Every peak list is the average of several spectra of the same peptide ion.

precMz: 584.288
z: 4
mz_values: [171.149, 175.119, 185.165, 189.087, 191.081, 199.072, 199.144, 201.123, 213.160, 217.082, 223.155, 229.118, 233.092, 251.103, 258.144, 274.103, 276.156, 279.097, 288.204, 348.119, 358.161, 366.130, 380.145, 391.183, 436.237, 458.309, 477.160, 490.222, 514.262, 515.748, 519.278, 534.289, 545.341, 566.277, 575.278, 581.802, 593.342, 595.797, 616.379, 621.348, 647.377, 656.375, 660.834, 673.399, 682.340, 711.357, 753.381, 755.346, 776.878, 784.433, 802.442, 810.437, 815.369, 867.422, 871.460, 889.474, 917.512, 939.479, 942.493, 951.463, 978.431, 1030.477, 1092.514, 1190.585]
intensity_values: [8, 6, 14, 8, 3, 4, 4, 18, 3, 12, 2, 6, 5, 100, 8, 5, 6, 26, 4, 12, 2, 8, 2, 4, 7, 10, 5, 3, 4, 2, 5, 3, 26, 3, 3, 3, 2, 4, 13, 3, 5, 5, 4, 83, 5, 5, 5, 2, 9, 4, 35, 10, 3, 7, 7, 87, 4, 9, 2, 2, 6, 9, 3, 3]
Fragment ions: 276.16: y2 +EK; 391.18: y3 +D; 519.28: y4 +K; 682.34: y5 +Y; 753.38: y6 +A; 213.16: b2 +VI; 593.34: b5 +KN(+0.98)H; 514.26: b9 2+; 1190.59: b10 +Y; 595.80: b10 2+; 258.14: y2-H2O; 185.17: a2
Best match: VIKN(+0.98)HFASEYIYN(+0.98)AYKDEK [highly likely, 90%]
PTMs: deamidation on N4 and deamidation on N13
Explained intensity: 9%
Bonds covered: 9 of 18
Protein's organism: Escherichia coli
Residues whose order the peaks leave open: V1-I2, K3-H5, F6-E9, I11-N13, E18-K19

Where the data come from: In terms of species, the sample is from Escherichia coli. These are HCD spectra.